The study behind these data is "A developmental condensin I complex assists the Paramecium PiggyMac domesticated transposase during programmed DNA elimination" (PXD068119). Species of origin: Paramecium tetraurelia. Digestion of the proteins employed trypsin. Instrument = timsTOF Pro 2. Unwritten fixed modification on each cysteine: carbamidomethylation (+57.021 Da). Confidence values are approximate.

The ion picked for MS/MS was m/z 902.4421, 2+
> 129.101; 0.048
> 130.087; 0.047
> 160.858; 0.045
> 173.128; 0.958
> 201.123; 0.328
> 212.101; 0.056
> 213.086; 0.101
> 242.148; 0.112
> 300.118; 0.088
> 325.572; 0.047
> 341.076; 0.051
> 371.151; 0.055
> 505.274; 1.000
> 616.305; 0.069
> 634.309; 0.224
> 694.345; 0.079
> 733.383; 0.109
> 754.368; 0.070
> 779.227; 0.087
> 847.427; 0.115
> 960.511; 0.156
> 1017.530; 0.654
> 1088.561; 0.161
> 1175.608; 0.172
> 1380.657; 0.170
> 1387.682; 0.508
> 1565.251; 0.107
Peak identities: 505.274 [y4] | 634.309 [y5 +E] | 733.383 [y6 +V] | 847.427 [y7 +N] | 960.511 [y8 +L] | 1017.530 [y9 +G] | 1088.561 [y10 +A] | 1175.608 [y11 +S] | 1387.682 [y13 +PD] | 694.345 [y13(2+)] | 201.123 [b2 +SI] | 129.101 [y1-18] | 130.087 [y1-17] | 616.305 [y5-18] | 173.128 [a2] | 212.101 [int PN] | 213.086 [int DP] | 242.148 [int AGL] | 300.118 [int PDS] | 371.151 [int PDSA]
Sequences that fit: {"SITDPDSAGLNVEPNFK": 0.99}
PTMs: none | Molecular formula: C78H122N20O29 | Error: +0.5 ppm | Share of listed intensity explained: 90% | Backbone bonds with an ion: 10 of 16 | Neutral mass: 1802.870 Da | Order taken from the database: S1-I2, T3-D4, P5-D6, P14-K17